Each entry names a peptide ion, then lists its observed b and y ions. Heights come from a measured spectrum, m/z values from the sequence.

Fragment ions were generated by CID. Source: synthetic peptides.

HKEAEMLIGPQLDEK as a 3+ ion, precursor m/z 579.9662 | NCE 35
196.095	1	y3 2+
198.106	3	b3 2+
252.637	2	y4 2+
266.161	4	b2
276.155	9	y2
298.145	7	b5 2+
363.666	4	b6 2+
365.193	21	y6 2+
391.182	12	y3
393.703	27	y7 2+
395.204	10	b3
420.208	52	b7 2+
450.245	31	y8 2+
466.241	54	b4
476.750	54	b8 2+
504.266	30	y4
505.260	45	b9 2+
506.787	33	y9 2+
595.283	10	b5
617.816	17	b11 2+
632.325	10	y5
672.347	12	y12 2+
674.358	29	b12 2+
726.324	13	b6
729.378	59	y6
731.872	64	b13 2+
786.399	100	y7
796.393	25	b14 2+
800.916	10	y14 2+
839.408	22	b7
899.483	30	y8
952.492	10	b8
1009.514	6	b9
1012.567	15	y9
1143.608	1	y10
1462.736	1	b13

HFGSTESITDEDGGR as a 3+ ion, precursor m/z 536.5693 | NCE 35
175.119	4	y1
215.098	2	b4 2+
232.140	2	y2
267.119	1	y5 2+
285.135	2	b2
289.162	18	y3
324.633	6	y6 2+
330.143	6	b6 2+
342.156	2	b3
373.659	7	b7 2+
375.157	44	y7 2+
404.189	21	y4
429.188	4	b4
430.201	46	b8 2+
431.699	11	y8 2+
475.215	15	y9 2+
480.725	91	b9 2+
533.231	1	y5
538.238	1	b10 2+
590.260	1	y11 2+
602.759	25	b11 2+
648.258	53	y6
659.278	24	b6
660.273	25	b12 2+
662.287	2	y13 2+
688.784	7	b13 2+
717.294	7	b14 2+
746.310	26	b7
749.306	100	y7
859.394	30	b8
862.390	2	y8
949.422	1	y9
960.442	4	b9
1075.469	1	b10

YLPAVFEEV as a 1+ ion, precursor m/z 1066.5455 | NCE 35
376.171	2	y3
445.245	2	b4
523.240	3	y4
544.313	32	b5
622.308	5	y5
691.381	16	b6
693.345	1	y6
790.398	100	y7
820.424	27	b7
903.482	1	y8
949.467	56	b8

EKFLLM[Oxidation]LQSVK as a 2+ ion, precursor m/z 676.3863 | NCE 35
246.181	3	y2
258.145	12	b2
316.194	1	b5 2+
333.213	22	y3
361.199	1	y6 2+
405.213	24	b3
446.254	1	b7 2+
461.272	13	y4
474.283	1	y8 2+
518.297	19	b4
547.818	4	y9 2+
553.799	2	b9 2+
574.356	27	y5
603.334	2	b10 2+
611.865	33	y10 2+
631.381	12	b5
721.391	58	y6
778.417	5	b6
834.475	71	y7
891.501	7	b7
947.559	58	y8
1019.559	15	b8
1094.628	100	y9
1106.591	3	b9
1205.660	14	b10
1222.723	1	y10

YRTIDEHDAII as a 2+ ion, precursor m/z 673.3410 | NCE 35
245.186	1	y2
316.223	1	y3
320.172	1	b2
325.169	1	b5 2+
349.179	1	y6 2+
406.693	1	y7 2+
421.219	2	b3
431.250	1	y4
458.220	2	b7 2+
463.235	1	y8 2+
513.759	1	y9 2+
515.733	16	b8 2+
534.303	2	b4
551.252	98	b9 2+
568.309	3	y5
591.809	1	y10 2+
607.794	100	b10 2+
649.330	14	b5
697.352	3	y6
778.373	4	b6
812.378	1	y7
915.432	3	b7
925.463	1	y8
1026.510	1	y9
1030.459	3	b8
1101.496	3	b9
1182.611	1	y10
1214.580	1	b10